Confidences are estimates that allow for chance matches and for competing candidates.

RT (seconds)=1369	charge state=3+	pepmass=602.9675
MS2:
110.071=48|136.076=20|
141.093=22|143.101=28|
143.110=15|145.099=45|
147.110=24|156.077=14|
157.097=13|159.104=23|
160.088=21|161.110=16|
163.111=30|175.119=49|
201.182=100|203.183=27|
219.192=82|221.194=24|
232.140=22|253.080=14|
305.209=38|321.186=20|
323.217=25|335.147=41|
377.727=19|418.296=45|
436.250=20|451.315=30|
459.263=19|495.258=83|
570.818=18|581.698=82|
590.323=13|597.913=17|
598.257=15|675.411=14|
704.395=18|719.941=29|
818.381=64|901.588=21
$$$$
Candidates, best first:
- (itraq8)-GVRPC(cam)DPVTGEC(cam)R 45%
- anything else 55%
Neutral mass: 1805.881 Da
Marked peaks: 495.26: b6++ | 818.38: y7 | 175.12: y1 | 335.15: y2

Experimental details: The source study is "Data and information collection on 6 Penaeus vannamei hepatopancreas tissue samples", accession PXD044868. Origin (species): Penaeus vannamei. Digestion: trypsin. Data were collected on Q Exactive HF.